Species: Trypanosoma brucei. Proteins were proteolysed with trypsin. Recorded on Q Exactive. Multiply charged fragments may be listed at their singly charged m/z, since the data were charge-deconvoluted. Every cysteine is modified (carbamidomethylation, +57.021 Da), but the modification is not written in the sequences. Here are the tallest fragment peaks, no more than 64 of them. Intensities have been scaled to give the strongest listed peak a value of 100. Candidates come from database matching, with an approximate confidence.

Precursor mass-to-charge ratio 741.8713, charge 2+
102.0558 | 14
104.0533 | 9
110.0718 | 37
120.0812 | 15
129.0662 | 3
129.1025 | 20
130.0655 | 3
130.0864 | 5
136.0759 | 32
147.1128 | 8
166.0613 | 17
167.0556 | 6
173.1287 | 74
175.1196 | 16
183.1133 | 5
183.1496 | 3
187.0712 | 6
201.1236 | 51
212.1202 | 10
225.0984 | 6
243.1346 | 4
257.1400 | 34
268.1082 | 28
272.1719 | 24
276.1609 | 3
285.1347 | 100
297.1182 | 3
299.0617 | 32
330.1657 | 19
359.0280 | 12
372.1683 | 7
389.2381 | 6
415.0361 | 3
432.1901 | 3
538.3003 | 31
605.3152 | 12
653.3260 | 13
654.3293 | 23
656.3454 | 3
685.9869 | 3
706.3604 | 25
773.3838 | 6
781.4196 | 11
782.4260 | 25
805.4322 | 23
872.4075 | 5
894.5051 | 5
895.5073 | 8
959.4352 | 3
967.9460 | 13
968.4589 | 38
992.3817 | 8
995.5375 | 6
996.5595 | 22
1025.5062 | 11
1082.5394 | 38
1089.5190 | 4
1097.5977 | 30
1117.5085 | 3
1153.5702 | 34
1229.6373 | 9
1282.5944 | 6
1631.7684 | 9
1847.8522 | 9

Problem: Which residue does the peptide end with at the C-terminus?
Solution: K, lysine.

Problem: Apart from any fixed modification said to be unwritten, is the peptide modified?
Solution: No.

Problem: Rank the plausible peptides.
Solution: SLEAGGYVTSEIEK
How sure: very strong

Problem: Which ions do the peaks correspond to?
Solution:
102.0558  E immonium
129.1025  y1-H2O
130.0864  y1-NH3
136.0759  Y immonium
147.1128  y1
173.1287  a2
183.1133  b2-H2O
201.1236  b2
276.1609  y2
330.1657  b3
389.2381  y3
605.3152  y5
706.3604  y6
805.4322  y7
1025.5062  y9
1082.5394  y10
1153.5702  y11
1282.5944  y12

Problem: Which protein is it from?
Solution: phenylalanine--tRNA ligase (Tb11.01.5710, Q382C5), residues 40 to 53.

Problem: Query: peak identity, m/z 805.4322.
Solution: The signal at m/z 805.4322 is annotated y7: the last 7 residues (VTSEIEK), charge 1+.

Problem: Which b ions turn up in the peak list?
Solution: b2 and b3.